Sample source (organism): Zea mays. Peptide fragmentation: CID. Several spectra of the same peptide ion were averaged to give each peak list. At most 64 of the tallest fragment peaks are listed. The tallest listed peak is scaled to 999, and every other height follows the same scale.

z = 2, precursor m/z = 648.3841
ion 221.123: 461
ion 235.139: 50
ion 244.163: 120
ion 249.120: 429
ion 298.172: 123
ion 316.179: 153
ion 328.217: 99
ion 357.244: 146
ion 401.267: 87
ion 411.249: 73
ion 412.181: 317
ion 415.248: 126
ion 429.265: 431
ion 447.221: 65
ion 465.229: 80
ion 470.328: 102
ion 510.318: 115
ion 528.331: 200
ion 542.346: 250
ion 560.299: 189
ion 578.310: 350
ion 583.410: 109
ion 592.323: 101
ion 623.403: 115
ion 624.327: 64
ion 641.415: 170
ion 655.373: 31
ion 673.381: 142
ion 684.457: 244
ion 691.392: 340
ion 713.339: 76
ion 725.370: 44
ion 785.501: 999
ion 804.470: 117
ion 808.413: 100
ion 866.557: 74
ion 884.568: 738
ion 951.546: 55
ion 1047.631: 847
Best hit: TFYVTTLIIPK
Posterior probability: 0.99
Formula: C64H102N12O16 | Bonds covered: 8 of 10
Ion assignments: 244.163 y2; 357.244 y3; 470.328 y4; 583.410 y5; 684.457 y6; 785.501 y7; 884.568 y8; 1047.631 y9; 249.120 b2; 412.181 b3; 713.339 b6; 866.557 y8-H2O; 808.413 b7-H2O; 221.123 a2; 298.172 int. TTL-H2O; 316.179 int. TTL; 328.217 int. TLI; 415.248 int. VTTL; 429.265 int. TTLI; 465.229 int. YVTT